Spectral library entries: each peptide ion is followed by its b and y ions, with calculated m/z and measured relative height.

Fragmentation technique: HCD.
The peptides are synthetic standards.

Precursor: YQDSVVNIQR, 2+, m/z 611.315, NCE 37
175.119,2195 y1
292.129,2273 b2
303.178,937 y2
407.156,774 b3
416.262,909 y3
494.188,231 b4
530.305,2996 y4
629.373,5366 y5
728.441,1770 y6
815.473,5454 y7
930.500,10000 y8
1058.559,475 y9

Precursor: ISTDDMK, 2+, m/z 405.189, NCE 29
147.113,1477 y1
201.123,1443 b2
278.153,4094 y2
393.180,1316 y3
508.207,855 y4
609.255,3555 y5
696.287,10000 y6

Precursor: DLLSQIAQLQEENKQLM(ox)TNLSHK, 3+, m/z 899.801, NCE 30
147.113,3225 y1
229.118,10000 b2
284.172,1089 y2
342.202,4243 b3
371.204,1300 y3
429.234,1060 b4
557.293,1946 b5
670.377,1371 b6
699.378,699 y6
741.414,792 b7
794.393,1359 y13++
858.423,2057 y14++
914.965,2520 y15++
978.994,1926 y16++
1014.513,9092 y17++
1071.055,5513 y18++
1135.084,3159 y19++
1178.600,8208 y20++
1235.142,1489 y21++